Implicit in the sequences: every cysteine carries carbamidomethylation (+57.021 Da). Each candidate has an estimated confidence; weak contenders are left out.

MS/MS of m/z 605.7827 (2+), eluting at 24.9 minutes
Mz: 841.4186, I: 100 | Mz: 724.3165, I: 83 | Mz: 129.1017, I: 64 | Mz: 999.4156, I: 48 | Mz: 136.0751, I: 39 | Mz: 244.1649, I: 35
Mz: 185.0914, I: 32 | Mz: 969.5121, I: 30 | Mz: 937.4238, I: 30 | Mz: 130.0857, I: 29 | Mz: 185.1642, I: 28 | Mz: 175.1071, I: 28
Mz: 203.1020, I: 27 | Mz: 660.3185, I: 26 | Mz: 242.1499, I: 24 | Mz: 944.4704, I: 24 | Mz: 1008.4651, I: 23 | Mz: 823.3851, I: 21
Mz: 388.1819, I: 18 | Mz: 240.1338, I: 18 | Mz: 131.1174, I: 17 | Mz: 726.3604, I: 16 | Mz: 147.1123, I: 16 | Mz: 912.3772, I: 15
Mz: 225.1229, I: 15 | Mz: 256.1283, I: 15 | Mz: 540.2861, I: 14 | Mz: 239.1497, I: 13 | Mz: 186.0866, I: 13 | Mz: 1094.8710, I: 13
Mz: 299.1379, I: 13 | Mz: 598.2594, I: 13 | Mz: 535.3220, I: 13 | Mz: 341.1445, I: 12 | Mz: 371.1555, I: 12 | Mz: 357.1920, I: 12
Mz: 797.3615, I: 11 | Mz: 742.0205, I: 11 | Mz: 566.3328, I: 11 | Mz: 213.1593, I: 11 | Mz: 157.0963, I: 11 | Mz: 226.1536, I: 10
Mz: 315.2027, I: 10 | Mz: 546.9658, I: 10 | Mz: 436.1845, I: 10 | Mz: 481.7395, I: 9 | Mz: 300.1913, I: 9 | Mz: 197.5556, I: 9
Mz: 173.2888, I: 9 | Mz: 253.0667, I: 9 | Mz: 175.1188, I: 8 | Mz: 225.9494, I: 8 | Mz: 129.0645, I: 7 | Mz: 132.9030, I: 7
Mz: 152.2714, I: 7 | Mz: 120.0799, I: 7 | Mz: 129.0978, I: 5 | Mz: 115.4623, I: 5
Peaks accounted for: y1 at 147.1123, y6 at 724.3165, y7 at 823.3851, y8 at 937.4238, y9 at 1008.4651, b2 at 203.1020, b4 at 388.1819, y1-H2O at 129.1017, y1-NH3 at 130.0857, y6-CH4SO at 660.3185, y9-CH4SO at 944.4704, b2-H2O at 185.0914, b3-H2O at 256.1283, b4-NH3 at 371.1555, a2 at 175.1071, VSL internal at 300.1913
Best match: TTANVSLDM(ox)DK, 0.99
Modified residues: oxidation on M9
Error: -3.2 ppm
Bond coverage: 5 of 10
Protein: AsmA family protein (Fjoh_1716, A5FJ68)
Protein positions: 199-209
Protein's organism: Flavobacterium johnsoniae
Precursor neutral mass: 1209.551 Da
Stretches of unproven order: S6-D10

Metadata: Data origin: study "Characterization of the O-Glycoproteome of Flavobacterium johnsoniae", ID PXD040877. Organism of origin: Flavobacterium johnsoniae UW101. The proteins were cleaved with trypsin. The instrument in this experiment was Orbitrap Fusion Lumos.